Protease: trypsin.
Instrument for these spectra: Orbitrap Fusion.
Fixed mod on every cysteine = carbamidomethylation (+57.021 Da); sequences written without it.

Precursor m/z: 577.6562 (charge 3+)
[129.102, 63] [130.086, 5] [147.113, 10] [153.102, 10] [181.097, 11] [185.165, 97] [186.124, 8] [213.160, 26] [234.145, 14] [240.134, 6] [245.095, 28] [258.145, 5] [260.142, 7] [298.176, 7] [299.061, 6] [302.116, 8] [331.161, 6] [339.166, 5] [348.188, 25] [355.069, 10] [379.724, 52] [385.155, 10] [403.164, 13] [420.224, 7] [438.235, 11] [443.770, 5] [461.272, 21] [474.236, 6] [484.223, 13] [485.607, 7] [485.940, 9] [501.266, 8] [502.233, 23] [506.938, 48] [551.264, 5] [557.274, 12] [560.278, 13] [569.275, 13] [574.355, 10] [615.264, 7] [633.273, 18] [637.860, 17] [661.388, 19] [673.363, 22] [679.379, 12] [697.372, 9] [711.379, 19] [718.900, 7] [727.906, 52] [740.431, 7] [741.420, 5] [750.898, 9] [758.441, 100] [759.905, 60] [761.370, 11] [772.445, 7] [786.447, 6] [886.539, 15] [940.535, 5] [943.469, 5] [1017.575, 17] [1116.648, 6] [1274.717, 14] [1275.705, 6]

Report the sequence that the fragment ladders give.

Precursor m/z 577.6562, charge 3+, neutral mass 1729.947 Da.

y ions in order from the C-terminus, measured from water plus a proton (19.018):
y1 147.113: +128.095 = K
y2 234.145: +87.032 = S
y3 348.188: +114.043 = N
y4 461.272: +113.084 = L/I
y5 574.355: +113.083 = L/I
y6 661.388: +87.033 = S
y7 758.441: +97.053 = P
y8 886.539: +128.098 = K
y9 1017.575: +131.036 = M
y10 1116.648: +99.073 = V
y12 1274.717: +158.069 = a gap consistent with A + S, or G + T
Beyond the last y ion, up to the whole peptide (MH+): 456.24 = an unresolved gap

Sequence with mass gaps: <456.24><158.069>VMKPSLLNSK. L stands for leucine or isoleucine, which have the same mass.

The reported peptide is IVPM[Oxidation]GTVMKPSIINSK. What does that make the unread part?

The gap of 456.24 is IVPM[Oxidation], calculated 456.241.
The gap of 158.069 is GT, calculated 158.069.
Total: 1729.947 Da calculated, 1729.947 Da from the precursor.

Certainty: near certain, 99%
Peak labels: [(758.441, "y7"), (185.165, "a2"), (129.102, "y1-H2O"), (759.905, "y14 2+"), (379.724, "y7 2+"), (727.906, "y14-CH4SO 2+"), (506.938, "y14 3+"), (245.095, "internal-PM[Oxidation]"), (213.160, "b2"), (348.188, "y3"), (502.233, "internal-PM[Oxidation]GTV"), (461.272, "y4"), (711.379, "y13 2+"), (661.388, "y6"), (633.273, "internal-PM[Oxidation]GTVM"), (637.860, "y12 2+"), (1017.575, "y9"), (886.539, "y8"), (234.145, "y2"), (1274.717, "y12"), (403.164, "internal-PM[Oxidation]GT"), (679.379, "y13-CH4SO 2+"), (574.355, "y5"), (147.113, "y1"), (750.898, "y14-H2O 2+"), (302.116, "internal-PM[Oxidation]G"), (260.142, "internal-MK"), (740.431, "y7-H2O"), (298.176, "internal-PSI"), (1116.648, "y10"), (331.161, "y3-NH3"), (443.770, "y8 2+"), (741.420, "y7-NH3"), (130.086, "y1-NH3")]
Apparently also in the isolation window: KEKEEADLLLEQQR, 3+, precursor 576.98. Ions: b2 258.145, y4 560.278, y5 673.363, y6 786.447, b8 943.469